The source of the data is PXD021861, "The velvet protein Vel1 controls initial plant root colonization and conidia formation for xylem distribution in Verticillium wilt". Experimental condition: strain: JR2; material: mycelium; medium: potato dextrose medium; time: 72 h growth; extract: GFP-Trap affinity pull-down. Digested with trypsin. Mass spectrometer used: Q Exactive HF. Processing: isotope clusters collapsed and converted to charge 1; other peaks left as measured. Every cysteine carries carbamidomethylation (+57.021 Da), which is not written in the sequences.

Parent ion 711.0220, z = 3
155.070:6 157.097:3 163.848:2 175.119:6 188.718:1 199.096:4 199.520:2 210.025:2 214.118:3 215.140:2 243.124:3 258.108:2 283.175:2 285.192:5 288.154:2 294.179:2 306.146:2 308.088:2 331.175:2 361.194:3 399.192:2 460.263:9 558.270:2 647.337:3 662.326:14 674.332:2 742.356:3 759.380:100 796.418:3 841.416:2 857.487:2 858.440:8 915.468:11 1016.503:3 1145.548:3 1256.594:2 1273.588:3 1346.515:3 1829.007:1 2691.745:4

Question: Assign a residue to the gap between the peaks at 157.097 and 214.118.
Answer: They sit 57.021 apart, and that matches glycine (G) (residue mass 57.021).

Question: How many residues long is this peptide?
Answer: 20 residues in total.

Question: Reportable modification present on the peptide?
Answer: No, nothing to report.

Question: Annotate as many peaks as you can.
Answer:
mz,ion
175.12,y1 +R
361.19,y2 +W
288.15,y4^2+ +DV
662.33,y5 +S
915.47,y8 +GVP
1016.50,y9 +T
1145.55,y10 +E
157.10,b2 +GV
214.12,b3 +G
460.26,b5 +VF
759.38,b8 +GNQ
858.44,b9 +V
558.27,y4-NH3
742.36,b8-NH3
841.42,b9-NH3
1256.59,b13-NH3
258.11,int QE

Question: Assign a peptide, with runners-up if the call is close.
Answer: GVGVFGNQVQETGVPSDVWR
Match probability: 99%

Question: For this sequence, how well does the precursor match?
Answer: Error -2.5 ppm vs. calculated m/z 711.0237.

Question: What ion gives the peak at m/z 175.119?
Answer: The peak at m/z 175.119 is the ion y1, which here means the last residue (R), charge 1+.

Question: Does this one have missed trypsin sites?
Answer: None present.

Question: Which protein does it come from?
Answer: methionine--tRNA ligase (VDGE_09740, A0A444RPW1), residues 381 to 400 (shared; other genes: 1).